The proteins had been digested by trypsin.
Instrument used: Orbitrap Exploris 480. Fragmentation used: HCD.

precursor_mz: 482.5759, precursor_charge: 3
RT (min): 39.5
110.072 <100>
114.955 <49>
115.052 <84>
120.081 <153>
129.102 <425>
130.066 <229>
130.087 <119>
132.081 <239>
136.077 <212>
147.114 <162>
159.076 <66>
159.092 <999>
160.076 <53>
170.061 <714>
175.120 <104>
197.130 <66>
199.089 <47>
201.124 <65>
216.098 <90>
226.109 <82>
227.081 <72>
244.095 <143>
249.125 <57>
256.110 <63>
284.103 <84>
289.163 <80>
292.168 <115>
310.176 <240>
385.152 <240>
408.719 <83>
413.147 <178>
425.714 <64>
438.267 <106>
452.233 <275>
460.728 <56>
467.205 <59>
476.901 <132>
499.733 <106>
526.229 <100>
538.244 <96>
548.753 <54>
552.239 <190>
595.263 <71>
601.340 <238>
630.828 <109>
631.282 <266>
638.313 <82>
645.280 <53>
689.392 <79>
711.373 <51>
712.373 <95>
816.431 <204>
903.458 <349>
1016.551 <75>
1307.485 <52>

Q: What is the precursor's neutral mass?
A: It comes to 1444.706 Da, via (m/z − 1.00728) × 3.

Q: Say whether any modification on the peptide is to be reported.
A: No, none.

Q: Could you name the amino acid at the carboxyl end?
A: K, lysine.

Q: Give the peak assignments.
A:
147.114 → y1 +K
310.176 → y2 +Y
438.267 → y3 +K
601.340 → y4 +Y
816.431 → y6 +SQ
408.719 → y6 2+
903.458 → y7 +S
452.233 → y7 2+
1016.551 → y8 +L
129.102 → y1-H2O
130.087 → y1-NH3
292.168 → y2-H2O
712.373 → y5-NH3
476.901 → prec-NH3 3+
244.095 → internal-GGE
136.077 → imm(Y)
159.092 → imm(W)

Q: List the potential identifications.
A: WGGELSSQYKYK
Match confidence: 99%

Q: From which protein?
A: Nebulin isoform X1 (NEB, A0ABM5F1Q5, Pogona vitticeps), residues 5914 to 5925; it is shared, with other genes numbering 1.

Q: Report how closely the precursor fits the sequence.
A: Calc. m/z 482.5735, error +5.0 ppm.